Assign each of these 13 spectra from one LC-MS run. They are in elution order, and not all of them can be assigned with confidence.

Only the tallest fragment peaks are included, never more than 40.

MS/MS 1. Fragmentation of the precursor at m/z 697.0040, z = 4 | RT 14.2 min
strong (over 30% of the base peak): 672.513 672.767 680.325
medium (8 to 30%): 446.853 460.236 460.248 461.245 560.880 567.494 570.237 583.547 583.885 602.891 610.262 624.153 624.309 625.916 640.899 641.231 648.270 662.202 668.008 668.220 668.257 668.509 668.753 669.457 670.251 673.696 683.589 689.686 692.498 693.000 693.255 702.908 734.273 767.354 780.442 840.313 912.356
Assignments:
460.236: y(4)+
668.257: y(22)++++
668.509: y(22)++++ iso1
672.513: prec-H3PO4++++
672.767: prec-H3PO4++++ iso1
680.325: y(6)+
692.498: prec-H2O++++
767.354: y(7)+
840.313: b(13)++
Candidate: DHDHLDNHRES(+79.97)ENS(+79.97)GDSGYPSEK [tentative, 55%]; else none of these [tentative, 45%]
Precursor neutral mass: 2783.987 Da

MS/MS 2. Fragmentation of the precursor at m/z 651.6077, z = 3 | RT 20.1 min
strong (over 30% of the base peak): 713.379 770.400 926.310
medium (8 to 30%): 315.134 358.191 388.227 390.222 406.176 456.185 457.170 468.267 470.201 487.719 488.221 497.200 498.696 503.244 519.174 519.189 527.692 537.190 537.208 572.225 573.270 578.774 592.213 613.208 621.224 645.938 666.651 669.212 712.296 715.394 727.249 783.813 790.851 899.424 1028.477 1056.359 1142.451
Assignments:
503.244: y(5)+
519.174: b(10)-H2O++
578.774: y(11)++
592.213: b(11)++
645.938: prec-NH3+++
713.379: y(7)+
770.400: y(8)+
Candidate: DGS(+79.97)NKSGAEEQGPIDGPSK [tentative, 50%]; else DGSNKS(+79.97)GAEEQGPIDGPSK [tentative, 40%]
Precursor neutral mass: 1951.801 Da

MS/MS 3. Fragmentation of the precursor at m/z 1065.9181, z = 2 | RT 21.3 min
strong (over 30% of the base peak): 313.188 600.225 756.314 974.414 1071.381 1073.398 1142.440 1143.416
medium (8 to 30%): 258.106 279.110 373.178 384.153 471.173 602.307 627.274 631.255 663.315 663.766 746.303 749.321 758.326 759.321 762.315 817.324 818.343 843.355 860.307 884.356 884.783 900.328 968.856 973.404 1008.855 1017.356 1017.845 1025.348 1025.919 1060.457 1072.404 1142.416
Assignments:
384.153: b(5)-H2O+
600.225: b(7)-H2O+
746.303: b(8)+
762.315: y(7)-H3PO4+
817.324: b(9)+
860.307: y(7)+
973.404: y(9)-H3PO4+
1060.457: b(12)+
1071.381: y(9)+
1142.440: y(10)+
Candidate: DSGAASEQATAAPNPC(+57.02)SSSS(+79.97)R [speculative, 25%]; else DSGAASEQATAAPNPC(+57.02)SSS(+79.97)SR [speculative, 25%]; else DSGAASEQATAAPNPC(+57.02)SS(+79.97)SSR [speculative, 20%]; else DSGAASEQATAAPNPC(+57.02)S(+79.97)SSSR [speculative, 15%]
Precursor neutral mass: 2129.822 Da

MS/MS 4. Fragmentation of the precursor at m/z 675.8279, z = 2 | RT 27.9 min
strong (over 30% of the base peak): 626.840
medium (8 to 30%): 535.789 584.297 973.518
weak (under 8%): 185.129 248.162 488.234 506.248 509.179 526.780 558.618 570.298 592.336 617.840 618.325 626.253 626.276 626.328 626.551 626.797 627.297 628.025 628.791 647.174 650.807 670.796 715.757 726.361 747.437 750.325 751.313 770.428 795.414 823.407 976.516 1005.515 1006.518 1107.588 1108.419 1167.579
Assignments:
248.162: y(2)+
488.234: y(4)-H2O+
506.248: y(4)+
526.780: y(9)-H2O++
535.789: y(9)++
570.298: y(10)-H3PO4++
626.840: prec-H3PO4++
747.437: b(7)-H3PO4+
973.518: y(8)+
1005.515: b(9)-H3PO4+
1006.518: b(9)-H3PO4+ iso1
Candidate: IS(+79.97)PPIKEEETK [firm, 99%]
Mass error: -5.0 ppm
Bonds covered: 4 of 10
Precursor neutral mass: 1349.641 Da

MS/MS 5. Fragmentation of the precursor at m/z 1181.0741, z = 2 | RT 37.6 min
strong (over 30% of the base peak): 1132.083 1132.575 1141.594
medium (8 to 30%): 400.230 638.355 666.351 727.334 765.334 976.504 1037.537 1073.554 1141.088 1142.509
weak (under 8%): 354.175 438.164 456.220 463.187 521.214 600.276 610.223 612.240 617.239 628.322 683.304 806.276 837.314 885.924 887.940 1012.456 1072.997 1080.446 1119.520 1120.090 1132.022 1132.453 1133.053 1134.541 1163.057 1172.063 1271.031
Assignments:
400.230: y(3)+
456.220: b(4)-H3PO4+
600.276: b(11)-H2O++
628.322: y(5)+
666.351: b(6)-H3PO4+
976.504: y(9)+
1073.554: y(10)+
1132.083: prec-H3PO4++
1132.575: prec-H3PO4++ iso1
1172.063: prec-H2O++
Candidate: TRS(+79.97)EPLPPSATAPPPPGPMQPR [speculative, 35%]; else T(+79.97)RSEPLPPSATAPPPPGPMQPR [speculative, 25%]; else TRSEPLPPSAT(+79.97)APPPPGPMQPR [speculative, 15%]; else TRSEPLPPS(+79.97)ATAPPPPGPMQPR [speculative, 10%]
Precursor neutral mass: 2360.134 Da

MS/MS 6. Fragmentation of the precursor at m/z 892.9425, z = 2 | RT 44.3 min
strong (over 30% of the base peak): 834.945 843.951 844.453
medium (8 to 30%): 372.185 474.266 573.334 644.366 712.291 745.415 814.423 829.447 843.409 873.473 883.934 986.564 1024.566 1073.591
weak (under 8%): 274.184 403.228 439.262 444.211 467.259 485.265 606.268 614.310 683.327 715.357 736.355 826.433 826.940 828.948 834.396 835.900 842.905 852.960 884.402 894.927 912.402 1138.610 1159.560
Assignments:
274.184: y(2)+
372.185: b(4)-H3PO4+
403.228: y(3)+
474.266: y(4)+
485.265: b(5)-H3PO4+
573.334: y(5)+
614.310: b(6)-H3PO4+
644.366: y(6)+
683.327: b(13)-NH3++
712.291: b(6)+
745.415: y(7)+
814.423: b(8)-H3PO4+
843.951: prec-H3PO4++
844.453: prec-H3PO4++ iso1
873.473: y(8)+
883.934: prec-H2O++
884.402: a(8)+
912.402: b(8)+
986.564: y(9)+
1073.591: y(10)+
Candidate: KSSS(+79.97)LESLQTAVAEVR [tentative, 55%]; else KS(+79.97)SSLESLQTAVAEVR [speculative, 20%]; else KSS(+79.97)SLESLQTAVAEVR [speculative, 20%]
Precursor neutral mass: 1783.870 Da

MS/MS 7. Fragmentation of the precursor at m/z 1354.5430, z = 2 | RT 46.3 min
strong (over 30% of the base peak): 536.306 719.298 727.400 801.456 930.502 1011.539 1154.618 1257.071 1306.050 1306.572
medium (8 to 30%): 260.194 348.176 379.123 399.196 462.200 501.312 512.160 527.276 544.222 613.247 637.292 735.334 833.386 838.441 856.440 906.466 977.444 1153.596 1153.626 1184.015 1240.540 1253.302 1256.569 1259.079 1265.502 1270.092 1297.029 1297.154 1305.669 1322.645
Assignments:
260.194: y(2)+
536.306: y(4)+
544.222: b(5)+
613.247: b(6)-H3PO4+
801.456: y(6)+
930.502: y(7)+
1154.618: y(9)-H2O+
Candidate: IGEEDS(+79.97)T(+79.97)DDEDGLLEEHKEFLK [good, 90%]
Mass error: -4.2 ppm
Bonds covered: 5 of 21
Precursor neutral mass: 2707.071 Da

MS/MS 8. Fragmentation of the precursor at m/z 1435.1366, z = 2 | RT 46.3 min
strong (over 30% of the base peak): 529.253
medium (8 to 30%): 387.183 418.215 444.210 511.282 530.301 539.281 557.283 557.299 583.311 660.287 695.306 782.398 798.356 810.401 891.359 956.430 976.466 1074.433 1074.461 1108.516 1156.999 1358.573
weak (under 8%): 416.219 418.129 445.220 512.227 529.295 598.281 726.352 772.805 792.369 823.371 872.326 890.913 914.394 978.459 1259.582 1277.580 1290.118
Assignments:
387.183: b(4)+
444.210: b(5)+
512.227: y(4)-NH3+
529.253: y(4)+
529.295: a(6)+
539.281: b(6)-H2O+
557.299: b(6)+
598.281: y(5)-H3PO4+
782.398: b(9)+
792.369: y(7)-H3PO4+
976.466: y(9)-H3PO4+
1074.433: y(9)+
1156.999: y(23)++
1259.582: y(12)-H3PO4+
Candidate: SGELGLPGAPESSTASAPGEPSPPS(+79.97)PPC(+57.02)R [fair, 65%]; else SGELGLPGAPESSTASAPGEPS(+79.97)PPSPPC(+57.02)R [speculative, 25%]
Precursor neutral mass: 2868.259 Da

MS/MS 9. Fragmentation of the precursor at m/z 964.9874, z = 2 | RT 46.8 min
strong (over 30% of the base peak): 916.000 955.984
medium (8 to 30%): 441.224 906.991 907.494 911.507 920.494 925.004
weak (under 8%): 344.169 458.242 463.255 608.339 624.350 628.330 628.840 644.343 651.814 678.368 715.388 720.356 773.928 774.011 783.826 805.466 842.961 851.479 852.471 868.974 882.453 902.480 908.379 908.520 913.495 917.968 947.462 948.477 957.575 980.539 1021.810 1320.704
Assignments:
344.169: y(2)-NH3+
441.224: y(3)-NH3+
458.242: y(3)+
624.350: b(5)+
644.343: y(5)+
715.388: y(6)+
851.479: b(7)+
911.507: y(8)+
916.000: prec-H3PO4++
920.494: b(8)-H3PO4+
955.984: prec-H2O++
980.539: y(9)-H3PO4+
Candidate: ERPLQQVS(+79.97)PVASVPWR [good, 90%]
Mass error: -3.5 ppm
Bonds covered: 6 of 15
Precursor neutral mass: 1927.960 Da

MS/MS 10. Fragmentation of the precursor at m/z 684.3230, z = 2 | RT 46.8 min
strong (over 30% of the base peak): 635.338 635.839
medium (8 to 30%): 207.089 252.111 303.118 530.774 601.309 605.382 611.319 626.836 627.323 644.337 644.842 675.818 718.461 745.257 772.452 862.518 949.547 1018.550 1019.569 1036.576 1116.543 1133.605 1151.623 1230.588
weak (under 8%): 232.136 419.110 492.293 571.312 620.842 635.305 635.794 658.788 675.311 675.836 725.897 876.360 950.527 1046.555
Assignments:
252.111: b(2)+
419.110: b(3)+
492.293: y(4)+
605.382: y(5)+
635.338: prec-H3PO4++
635.839: prec-H3PO4++ iso1
675.818: prec-NH3++
718.461: y(6)+
862.518: y(8)+
876.360: b(8)+
949.547: y(9)+
1116.543: y(10)+
1230.588: y(11)+
Candidate: HNS(+79.97)SGSILFLGR [good, 95%]
Mass error: -5.9 ppm
Bonds covered: 7 of 11
Precursor neutral mass: 1366.631 Da

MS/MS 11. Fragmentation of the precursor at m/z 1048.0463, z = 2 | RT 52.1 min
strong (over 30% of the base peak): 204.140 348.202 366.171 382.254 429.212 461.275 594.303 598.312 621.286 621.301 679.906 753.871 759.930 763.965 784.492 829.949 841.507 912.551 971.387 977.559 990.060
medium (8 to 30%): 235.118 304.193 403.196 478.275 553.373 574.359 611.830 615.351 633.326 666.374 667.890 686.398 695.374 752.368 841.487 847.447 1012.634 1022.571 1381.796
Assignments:
348.202: internal-PHL
461.275: y(5)+
574.359: y(6)+
679.906: y(14)++
752.368: b(16)-H2O++
763.965: y(16)++
784.492: y(8)+
841.507: y(9)+
912.551: y(10)+
971.387: b(10)+
Candidate: S(+79.97)AAATSPAPHLVAGPLLGTVGK [fair, 70%]; else SAAATS(+79.97)PAPHLVAGPLLGTVGK [speculative, 15%]; else none of these [speculative, 15%]
Precursor neutral mass: 2094.078 Da

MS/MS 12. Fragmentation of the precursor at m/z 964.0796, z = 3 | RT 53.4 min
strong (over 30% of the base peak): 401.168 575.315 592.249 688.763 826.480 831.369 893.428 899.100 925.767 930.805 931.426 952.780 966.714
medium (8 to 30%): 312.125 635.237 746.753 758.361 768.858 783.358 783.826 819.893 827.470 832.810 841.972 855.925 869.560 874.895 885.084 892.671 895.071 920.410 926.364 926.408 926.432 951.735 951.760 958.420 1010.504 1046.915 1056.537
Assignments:
783.358: y(7)+
831.369: y(15)++
931.426: prec-H3PO4+++
958.420: prec-NH3+++
Candidate: YRPTYGS(+79.97)LPGGAESDSFLEDDAYTAK [speculative, 20%]; else YRPTYGSLPGGAESDS(+79.97)FLEDDAYTAK [speculative, 20%]; else YRPTYGSLPGGAES(+79.97)DSFLEDDAYTAK [speculative, 10%]; else none of these [tentative, 50%]
Precursor neutral mass: 2889.217 Da

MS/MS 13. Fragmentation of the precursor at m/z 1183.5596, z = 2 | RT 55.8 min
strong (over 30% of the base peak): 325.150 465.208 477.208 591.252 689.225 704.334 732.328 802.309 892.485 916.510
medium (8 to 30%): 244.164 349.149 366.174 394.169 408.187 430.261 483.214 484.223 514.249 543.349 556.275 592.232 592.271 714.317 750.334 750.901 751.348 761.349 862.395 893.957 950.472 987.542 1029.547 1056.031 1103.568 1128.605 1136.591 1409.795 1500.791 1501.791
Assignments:
244.164: y(2)+
325.150: b(4)-H3PO4+
430.261: y(4)+
483.214: b(6)-H3PO4+
514.249: internal-PLSTD
543.349: y(5)+
750.901: y(14)++
916.510: y(8)+
987.542: y(9)+
1056.031: y(21)-NH3++
1500.791: y(14)+
1501.791: y(14)+ iso1
Candidate: S(+79.97)APSSAPSTPLSTDAPEFLSVPK [tentative, 55%]; else SAPSS(+79.97)APSTPLSTDAPEFLSVPK [speculative, 10%]; else SAPSSAPST(+79.97)PLSTDAPEFLSVPK [speculative, 5%]; else SAPS(+79.97)SAPSTPLSTDAPEFLSVPK [speculative, 5%]; else none of these [speculative, 25%]
Precursor neutral mass: 2365.105 Da

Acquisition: Organism of origin: Homo sapiens. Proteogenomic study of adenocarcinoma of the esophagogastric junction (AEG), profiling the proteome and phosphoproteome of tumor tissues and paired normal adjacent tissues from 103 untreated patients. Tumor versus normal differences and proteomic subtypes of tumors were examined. The digestion used trypsin. The spectra were recorded on autoflex.